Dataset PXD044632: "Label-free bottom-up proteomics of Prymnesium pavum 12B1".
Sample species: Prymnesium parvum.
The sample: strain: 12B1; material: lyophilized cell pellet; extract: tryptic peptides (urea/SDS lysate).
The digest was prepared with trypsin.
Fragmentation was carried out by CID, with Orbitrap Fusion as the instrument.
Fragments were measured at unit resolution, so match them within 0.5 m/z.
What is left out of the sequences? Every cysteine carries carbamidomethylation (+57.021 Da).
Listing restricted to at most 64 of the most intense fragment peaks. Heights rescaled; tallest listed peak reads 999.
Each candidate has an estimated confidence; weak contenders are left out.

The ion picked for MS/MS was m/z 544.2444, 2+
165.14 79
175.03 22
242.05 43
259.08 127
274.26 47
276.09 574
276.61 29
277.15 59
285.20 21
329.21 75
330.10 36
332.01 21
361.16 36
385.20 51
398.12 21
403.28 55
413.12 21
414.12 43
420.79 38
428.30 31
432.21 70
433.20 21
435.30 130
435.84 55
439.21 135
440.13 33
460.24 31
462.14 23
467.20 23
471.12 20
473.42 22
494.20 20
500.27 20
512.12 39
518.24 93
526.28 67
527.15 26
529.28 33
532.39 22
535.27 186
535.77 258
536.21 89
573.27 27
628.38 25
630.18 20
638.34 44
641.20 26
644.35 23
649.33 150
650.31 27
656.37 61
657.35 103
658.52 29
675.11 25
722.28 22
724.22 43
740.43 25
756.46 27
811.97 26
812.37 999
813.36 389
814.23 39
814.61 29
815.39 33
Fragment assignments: 812.37 (y6), 276.09 (b2), 813.36 (y6 M+1), 535.27 (precursor-H2O(2+)), 649.33 (y5), 439.21 (b3), 259.08 (b2-NH3), 657.35 (a5), 518.24 (y4), 403.28 (y3), 385.20 (y3-H2O), 274.26 (y2), 440.13 (b3 M+1), 650.31 (y5 M+1), 500.27 (y4-H2O)
Matches:
1. FQYMDEVR, 99%
Formula: C48H70N12O15S | Monoisotopic mass: 1086.4804 Da | Mass error: -5.7 ppm | Intensity explained: 59% | Protein match: Importin N-terminal domain-containing protein (AB1Y20_006547, A0AB34J0Z6) | Location: 929-936 | Organism: Prymnesium parvum | Measured neutral mass: 1086.474 Da | Order taken from the database: F1-Q2, V7-R8